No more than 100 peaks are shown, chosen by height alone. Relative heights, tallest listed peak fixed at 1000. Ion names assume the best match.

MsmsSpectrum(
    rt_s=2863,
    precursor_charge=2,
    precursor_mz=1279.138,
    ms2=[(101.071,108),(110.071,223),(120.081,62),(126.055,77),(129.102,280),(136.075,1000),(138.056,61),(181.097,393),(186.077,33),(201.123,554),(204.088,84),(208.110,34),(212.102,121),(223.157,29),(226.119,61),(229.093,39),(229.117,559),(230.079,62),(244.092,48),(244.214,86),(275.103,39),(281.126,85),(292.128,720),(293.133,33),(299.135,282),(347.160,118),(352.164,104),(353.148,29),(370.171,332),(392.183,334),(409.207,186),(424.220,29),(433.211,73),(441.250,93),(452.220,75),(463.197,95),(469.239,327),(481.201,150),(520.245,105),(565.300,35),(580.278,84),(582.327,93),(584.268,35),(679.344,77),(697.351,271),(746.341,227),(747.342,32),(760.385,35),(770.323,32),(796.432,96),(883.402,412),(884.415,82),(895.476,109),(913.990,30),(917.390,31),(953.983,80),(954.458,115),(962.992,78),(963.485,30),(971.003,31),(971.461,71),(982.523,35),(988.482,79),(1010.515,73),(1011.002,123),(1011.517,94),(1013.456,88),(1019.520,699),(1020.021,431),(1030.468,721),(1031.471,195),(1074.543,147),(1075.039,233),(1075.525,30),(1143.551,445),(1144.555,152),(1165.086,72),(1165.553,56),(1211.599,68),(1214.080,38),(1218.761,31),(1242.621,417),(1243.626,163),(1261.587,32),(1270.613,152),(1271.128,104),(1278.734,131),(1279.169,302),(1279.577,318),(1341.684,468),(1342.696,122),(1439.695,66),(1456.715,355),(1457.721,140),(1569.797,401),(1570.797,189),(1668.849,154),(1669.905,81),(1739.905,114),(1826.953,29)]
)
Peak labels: y6 746.34 | y7 883.40 | y8 1030.47 | y9 1143.55 | y10 1242.62 | y11 1341.68 | y12 1456.72 | y13 1569.80 | y14 1668.85 | y15 1739.91 | y16 1826.95 | y17^2 971.00 | y18^2 1019.52 | y20^2 1165.09 | b2 229.12 | b3 392.18 | b4 520.25 | b9 988.48 | y8-17 1013.46 | y12-17 1439.70 | y18-18^2 1010.52 | y18-17^2 1011.00 | y19-18^2 1074.54 | y19-17^2 1075.04 | b9-17 971.46 | a2 201.12 | precursor-17^2 1270.61 | PN internal 212.10 | QP internal 226.12 | NN internal 229.09 | DN internal 230.08 | PNS-18 internal 281.13 | YQ internal 292.13 | PNS internal 299.14 | PNSA internal 370.17 | PNSAV internal 469.24 | PNSAVL internal 582.33 | Imm-Q 101.07 | Imm-H 110.07 | Imm-F 120.08 | Imm-Y 136.08 | YQ internal M+1 293.13 | y6 M+1 747.34 | y18^2 M+1 1020.02 | y8 M+1 1031.47 | y9 M+1 1144.56 | y10 M+1 1243.63 | y11 M+1 1342.70 | y12 M+1 1457.72 | y13 M+1 1570.80
Sequence: DIYQPNSAVLDVVIFHRDDNNI (prob. 99%)
Chemical formula: C113H173N31O37
Calculated monoisotopic mass: 2556.2609 Da
Matched intensity: 72%
Bonds covered: 15 of 21
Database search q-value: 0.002
Protein match: Allergen Cr-PI (LOC103514781, A0A1S4EI64)
Protein positions: 994-1015
Protein's organism: Diaphorina citri
Stretches of unproven order: D1-I2, R17-I22

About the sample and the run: Species of origin: Diaphorina citri. There was no protease digestion in this experiment. The measurements were made on Orbitrap Fusion Lumos.